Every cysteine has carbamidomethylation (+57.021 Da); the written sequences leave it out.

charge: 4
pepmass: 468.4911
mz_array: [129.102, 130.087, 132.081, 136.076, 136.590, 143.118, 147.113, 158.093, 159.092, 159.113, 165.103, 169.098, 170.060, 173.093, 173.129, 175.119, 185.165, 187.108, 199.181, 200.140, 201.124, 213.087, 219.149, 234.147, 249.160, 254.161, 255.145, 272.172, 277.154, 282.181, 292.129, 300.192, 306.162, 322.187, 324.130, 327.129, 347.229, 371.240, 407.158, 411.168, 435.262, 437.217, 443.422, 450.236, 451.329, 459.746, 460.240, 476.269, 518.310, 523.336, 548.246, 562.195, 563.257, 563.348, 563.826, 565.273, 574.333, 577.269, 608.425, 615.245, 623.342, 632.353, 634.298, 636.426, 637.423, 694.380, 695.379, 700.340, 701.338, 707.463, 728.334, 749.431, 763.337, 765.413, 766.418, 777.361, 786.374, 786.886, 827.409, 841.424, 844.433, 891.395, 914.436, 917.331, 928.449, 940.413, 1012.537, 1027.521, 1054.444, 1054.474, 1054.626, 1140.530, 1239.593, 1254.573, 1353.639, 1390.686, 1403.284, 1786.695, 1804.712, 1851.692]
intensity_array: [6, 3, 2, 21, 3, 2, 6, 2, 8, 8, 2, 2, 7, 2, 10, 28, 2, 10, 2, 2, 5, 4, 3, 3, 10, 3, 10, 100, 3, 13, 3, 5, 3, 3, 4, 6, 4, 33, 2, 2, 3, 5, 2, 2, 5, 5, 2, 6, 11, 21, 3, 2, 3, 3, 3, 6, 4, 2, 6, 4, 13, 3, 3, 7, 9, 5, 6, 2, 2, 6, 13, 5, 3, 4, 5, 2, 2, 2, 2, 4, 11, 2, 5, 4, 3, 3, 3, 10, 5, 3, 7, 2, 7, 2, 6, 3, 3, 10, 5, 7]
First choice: VSLYQDAHIPDNFVPR 99%
Calculated mass: 1869.9373 Da
Intensity explained: 55%
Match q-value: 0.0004
Measured neutral mass: 1869.935 Da
Order taken from the database: V1-S2, Y4-H8, P10-D11
Peak annotations: 136.076: imm Y | 136.590: y(2)++ | 158.093: y(1)-NH3 | 159.113: a(2) | 169.098: b(2)-H2O | 173.129: int SL-CO | 175.119: y(1) | 187.108: b(2) | 201.124: int SL | 213.087: int PD | 249.160: int LY-CO | 254.161: y(2)-H2O | 255.145: y(2)-NH3 | 272.172: y(2) | 277.154: int LY | 282.181: b(3)-H2O | 292.129: int YQ | 300.192: b(3) | 322.187: int AHI | 324.130: int DAH | 327.129: int PDN | 371.240: y(3) | 407.158: int YQD | 437.217: int DAHI | 518.310: y(4) | 632.353: y(5) | 827.409: y(7)-NH3 | 844.433: y(7) | 914.436: b(8) | 1027.521: b(9) | 1239.593: b(11) | 1353.639: b(12) | 1390.686: y(12)-H2O

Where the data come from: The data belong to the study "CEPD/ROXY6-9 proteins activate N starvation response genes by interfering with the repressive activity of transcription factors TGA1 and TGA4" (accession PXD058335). The specimen is from Arabidopsis thaliana. Recorded for this sample: strain: Col-0; material: root; treatment: biotin 150 µM, 1 h; extract: streptavidin pull-down of biotinylated proteins. Enzyme: trypsin. Analysis was carried out on Q Exactive HF. Charge deconvolution was applied to those fragments whose charge was readable.